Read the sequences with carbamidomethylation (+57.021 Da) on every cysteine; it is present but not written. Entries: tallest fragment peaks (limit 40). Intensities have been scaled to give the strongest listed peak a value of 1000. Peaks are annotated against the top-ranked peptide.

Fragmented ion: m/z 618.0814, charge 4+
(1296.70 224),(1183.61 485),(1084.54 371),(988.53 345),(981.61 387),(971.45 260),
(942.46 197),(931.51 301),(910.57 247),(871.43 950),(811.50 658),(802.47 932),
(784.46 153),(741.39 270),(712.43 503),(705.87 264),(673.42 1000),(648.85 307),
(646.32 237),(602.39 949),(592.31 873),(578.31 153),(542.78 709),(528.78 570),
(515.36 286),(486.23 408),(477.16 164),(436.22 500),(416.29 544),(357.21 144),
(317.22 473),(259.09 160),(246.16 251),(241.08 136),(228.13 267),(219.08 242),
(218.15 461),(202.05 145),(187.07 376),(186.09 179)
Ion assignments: {"internal NA": 186.09, "internal GE": 187.07, "y2": 218.15, "b2": 219.08, "internal LN": 228.13, "internal EE-H2O": 241.08, "internal EE": 259.09, "y3": 317.22, "internal ASVV": 357.21, "y4": 416.29, "b4": 477.16, "b8++": 486.23, "y5": 515.36, "b9++": 542.78, "b10++": 592.31, "y6": 602.39, "b11++": 648.85, "y7": 673.42, "b12++": 705.87, "b13++": 741.39, "y8-H2O": 784.46, "y8": 802.47, "y9": 931.51, "b8": 971.45, "y10": 988.53, "b9": 1084.54, "b10": 1183.61, "b11": 1296.70}
Peptide candidates: {"AM[Oxidation]EEPLRQIVLNAGEEASVVVAK": "99%"}
Formula: C106H181N29O36S; Calculated monoisotopic mass: 2468.2945 Da; Mass error: +0.8 ppm; Share of listed intensity explained: 70%; Cleavages seen: 16 of 22; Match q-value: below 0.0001; Protein match: Chaperonin GroEL (groEL, Q0KDR7); Protein positions: 446-468; Taxon: Cupriavidus necator; Residues whose order the peaks leave open: A1-M2, P5-Q8, A22-K23

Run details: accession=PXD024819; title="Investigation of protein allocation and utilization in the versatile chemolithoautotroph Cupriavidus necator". Source organism: Cupriavidus necator H16. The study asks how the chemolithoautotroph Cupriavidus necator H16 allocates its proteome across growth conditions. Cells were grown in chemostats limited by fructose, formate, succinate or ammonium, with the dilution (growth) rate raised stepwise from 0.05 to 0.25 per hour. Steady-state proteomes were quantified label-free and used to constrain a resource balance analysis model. Sample conditions: strain: H16 (DSM 428); genome: GCA_000009285.2; material: whole cells; setting: chemostat steady state; medium: minimal medium, ammonium limitation (fructose carbon source); dilution rate: 0.20 per hour. Cleavage enzyme: trypsin. Data were collected with HCD fragmentation on Q Exactive HF.